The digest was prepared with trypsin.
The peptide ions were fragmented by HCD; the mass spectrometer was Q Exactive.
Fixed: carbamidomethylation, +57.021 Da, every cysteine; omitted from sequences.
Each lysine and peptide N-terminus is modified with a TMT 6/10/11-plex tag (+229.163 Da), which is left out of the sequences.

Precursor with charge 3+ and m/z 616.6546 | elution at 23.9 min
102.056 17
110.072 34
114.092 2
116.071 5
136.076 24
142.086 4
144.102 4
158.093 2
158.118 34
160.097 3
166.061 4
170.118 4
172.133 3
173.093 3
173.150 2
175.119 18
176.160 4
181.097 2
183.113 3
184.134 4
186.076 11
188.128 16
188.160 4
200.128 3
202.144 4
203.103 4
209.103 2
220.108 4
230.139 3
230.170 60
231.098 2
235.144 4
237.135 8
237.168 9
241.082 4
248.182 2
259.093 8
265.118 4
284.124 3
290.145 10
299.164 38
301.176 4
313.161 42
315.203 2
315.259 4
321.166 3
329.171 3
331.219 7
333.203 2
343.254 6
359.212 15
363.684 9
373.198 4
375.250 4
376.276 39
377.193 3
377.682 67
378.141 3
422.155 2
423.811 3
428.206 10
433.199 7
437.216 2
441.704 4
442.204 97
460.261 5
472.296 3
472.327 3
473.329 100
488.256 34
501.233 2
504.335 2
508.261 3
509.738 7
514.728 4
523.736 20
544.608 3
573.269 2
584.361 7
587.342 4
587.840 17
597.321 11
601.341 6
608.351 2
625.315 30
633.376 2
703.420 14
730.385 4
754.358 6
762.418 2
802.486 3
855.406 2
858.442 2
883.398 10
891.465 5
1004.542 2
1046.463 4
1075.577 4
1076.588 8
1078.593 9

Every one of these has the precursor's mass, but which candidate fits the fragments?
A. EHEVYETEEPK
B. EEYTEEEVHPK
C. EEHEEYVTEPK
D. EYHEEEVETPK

C; EEHEEYVTEPK.

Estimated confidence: confident, 99%
Peak identities: {"102.056": "immonium E", "110.072": "immonium H", "136.076": "immonium Y", "203.103": "int TE-CO", "230.170": "cleaved tag", "231.098": "int TE", "237.168": "y2 2+", "241.082": "int EE-H2O", "259.093": "int EE", "313.161": "b3 2+", "331.219": "a1", "359.212": "b1", "376.276": "y1", "377.682": "b4 2+", "422.155": "int EEY", "433.199": "b5-H2O 2+", "442.204": "b5 2+", "460.261": "a2", "473.329": "y2", "488.256": "b2", "514.728": "b6-H2O 2+", "523.736": "b6 2+", "573.269": "b7 2+", "584.361": "y3-H2O", "597.321": "a3", "625.315": "b3", "703.420": "y4", "754.358": "b4", "802.486": "y5", "855.406": "a5", "883.398": "b5", "1046.463": "b6", "1076.588": "y7-H2O"}